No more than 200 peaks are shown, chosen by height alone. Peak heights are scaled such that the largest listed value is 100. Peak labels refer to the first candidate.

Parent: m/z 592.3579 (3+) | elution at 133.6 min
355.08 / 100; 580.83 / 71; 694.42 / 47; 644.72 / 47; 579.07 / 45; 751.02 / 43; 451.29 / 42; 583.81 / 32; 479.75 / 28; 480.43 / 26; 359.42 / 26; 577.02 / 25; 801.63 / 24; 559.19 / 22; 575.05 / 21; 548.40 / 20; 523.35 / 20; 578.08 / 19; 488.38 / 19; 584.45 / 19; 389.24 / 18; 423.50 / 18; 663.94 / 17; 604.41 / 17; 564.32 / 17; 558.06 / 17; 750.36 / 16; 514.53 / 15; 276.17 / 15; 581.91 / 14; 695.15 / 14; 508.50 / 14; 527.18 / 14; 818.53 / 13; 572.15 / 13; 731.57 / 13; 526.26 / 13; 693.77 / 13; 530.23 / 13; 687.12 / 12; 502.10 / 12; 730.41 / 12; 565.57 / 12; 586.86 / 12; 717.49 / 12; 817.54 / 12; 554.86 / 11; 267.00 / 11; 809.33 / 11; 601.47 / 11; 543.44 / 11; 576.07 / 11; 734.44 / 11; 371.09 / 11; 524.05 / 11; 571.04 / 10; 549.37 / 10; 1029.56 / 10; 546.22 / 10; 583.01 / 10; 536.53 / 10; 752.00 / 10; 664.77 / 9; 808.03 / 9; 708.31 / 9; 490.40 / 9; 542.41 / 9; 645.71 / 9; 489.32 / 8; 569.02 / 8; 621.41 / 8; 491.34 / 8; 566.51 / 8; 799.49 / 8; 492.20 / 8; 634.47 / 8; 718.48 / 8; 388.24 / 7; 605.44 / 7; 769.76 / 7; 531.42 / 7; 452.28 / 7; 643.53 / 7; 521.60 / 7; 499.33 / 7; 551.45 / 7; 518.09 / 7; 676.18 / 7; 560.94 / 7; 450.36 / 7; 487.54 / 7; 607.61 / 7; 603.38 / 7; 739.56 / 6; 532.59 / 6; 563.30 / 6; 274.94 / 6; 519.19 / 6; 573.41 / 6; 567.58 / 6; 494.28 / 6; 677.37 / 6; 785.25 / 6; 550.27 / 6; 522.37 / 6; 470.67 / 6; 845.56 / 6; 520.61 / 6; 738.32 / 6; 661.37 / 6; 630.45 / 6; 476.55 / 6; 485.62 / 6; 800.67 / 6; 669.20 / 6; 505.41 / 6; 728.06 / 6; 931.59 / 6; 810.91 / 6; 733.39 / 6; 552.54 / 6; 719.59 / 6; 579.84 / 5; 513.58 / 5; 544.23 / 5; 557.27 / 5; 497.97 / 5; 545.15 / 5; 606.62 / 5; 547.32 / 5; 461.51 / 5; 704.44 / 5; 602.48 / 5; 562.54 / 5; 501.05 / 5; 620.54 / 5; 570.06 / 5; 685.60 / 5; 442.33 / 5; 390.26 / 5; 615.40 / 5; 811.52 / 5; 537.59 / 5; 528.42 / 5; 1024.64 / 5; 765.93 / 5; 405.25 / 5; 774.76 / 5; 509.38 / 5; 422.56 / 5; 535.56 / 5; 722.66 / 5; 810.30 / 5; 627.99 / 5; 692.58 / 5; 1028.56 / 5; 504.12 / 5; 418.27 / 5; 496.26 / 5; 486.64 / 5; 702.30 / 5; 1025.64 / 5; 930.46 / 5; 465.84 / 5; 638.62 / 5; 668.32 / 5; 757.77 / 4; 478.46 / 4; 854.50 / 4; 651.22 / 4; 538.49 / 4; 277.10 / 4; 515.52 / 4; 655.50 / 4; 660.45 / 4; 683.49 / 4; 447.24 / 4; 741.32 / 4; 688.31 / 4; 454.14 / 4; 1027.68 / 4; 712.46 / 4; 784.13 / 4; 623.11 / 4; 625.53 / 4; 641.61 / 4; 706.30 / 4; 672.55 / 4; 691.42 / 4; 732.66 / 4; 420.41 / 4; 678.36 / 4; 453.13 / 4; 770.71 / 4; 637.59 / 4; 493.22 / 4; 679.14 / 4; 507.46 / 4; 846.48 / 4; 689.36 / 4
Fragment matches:
m/z 276.17: y2 +TR
m/z 389.24: y3 +L
m/z 488.38: y4 +V
m/z 601.47: y5 +I
m/z 730.41: y6 +E
m/z 817.54: y7 +S
m/z 604.41: b3 +[TMTpro]-DAL
m/z 717.49: b4 +I
m/z 845.56: b5 +Q
m/z 479.75: b6^2 +L
m/z 523.35: b7^2 +S
m/z 644.72: b9^2 +EI
m/z 579.07: b8-H2O^2
m/z 390.26: y3 isotope
m/z 489.32: y4 isotope
m/z 602.48: y5 isotope
m/z 605.44: b3 isotope
m/z 846.48: b5 isotope
Leading candidate: [TMTpro]-DALIQLSEIVLTR
Confidence: 0.90
Chemical formula: C73[13C]7H140N18[15N]2O24; Calculated mass: 1774.0525 Da; Error: -0.3 ppm; Cleavages seen: 9 of 12; Species: Homo sapiens; Measured neutral mass: 1774.052 Da

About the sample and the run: Taxon: Homo sapiens. Recorded for this sample: strain: HEK293T; material: cultured cells; extract: AHA-labelled newly synthesized proteins, streptavidin enrichment. The protease here was trypsin. Instrument: Orbitrap Fusion Lumos (fragmentation by CID). Expect fragment mass errors of up to 0.5 m/z.